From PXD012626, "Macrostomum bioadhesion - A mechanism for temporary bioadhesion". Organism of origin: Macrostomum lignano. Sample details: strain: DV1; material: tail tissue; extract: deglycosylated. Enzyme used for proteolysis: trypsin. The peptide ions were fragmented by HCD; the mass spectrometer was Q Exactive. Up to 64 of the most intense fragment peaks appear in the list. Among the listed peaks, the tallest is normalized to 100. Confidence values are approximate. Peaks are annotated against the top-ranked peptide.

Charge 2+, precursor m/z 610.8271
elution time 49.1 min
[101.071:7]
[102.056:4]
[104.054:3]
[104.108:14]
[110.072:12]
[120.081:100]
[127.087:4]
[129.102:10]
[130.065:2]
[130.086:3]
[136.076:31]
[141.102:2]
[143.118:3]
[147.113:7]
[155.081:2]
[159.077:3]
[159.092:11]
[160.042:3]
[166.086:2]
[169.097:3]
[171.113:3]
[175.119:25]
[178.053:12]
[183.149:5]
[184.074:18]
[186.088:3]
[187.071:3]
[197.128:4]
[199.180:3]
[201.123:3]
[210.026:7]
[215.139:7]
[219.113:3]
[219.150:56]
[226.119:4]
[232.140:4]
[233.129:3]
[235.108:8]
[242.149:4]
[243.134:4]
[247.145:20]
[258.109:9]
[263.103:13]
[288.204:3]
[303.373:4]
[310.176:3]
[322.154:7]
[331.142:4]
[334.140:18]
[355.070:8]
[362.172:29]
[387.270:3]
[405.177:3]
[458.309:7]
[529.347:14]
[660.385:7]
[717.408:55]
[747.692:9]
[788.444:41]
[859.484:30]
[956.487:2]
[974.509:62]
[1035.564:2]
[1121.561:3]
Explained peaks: immonium M = 104.054, immonium F = 120.081, internal AV-CO = 143.118, internal DA-CO = 159.077, internal AV = 171.113, y1 = 175.119, internal DA = 187.071, a2 = 219.150, internal FD-CO = 235.108, internal AAV = 242.149, b2 = 247.145, internal DAA = 258.109, internal FD = 263.103, y2 = 288.204, internal AAGM = 331.142, internal FDA = 334.140, b3 = 362.172, y3 = 387.270, internal FDAA = 405.177, y4 = 458.309, y5 = 529.347, y6 = 660.385, y7 = 717.408, y8 = 788.444, y9 = 859.484, y10 = 974.509
Likeliest peptide: VFDAAGMAAVLR, almost certain
Modified residues: none
Chemical formula: C54H89N15O15S
Theoretical neutral mass: 1219.6383 Da
Precursor mass error: +1.1 ppm
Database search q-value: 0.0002
Order taken from the database: V1-F2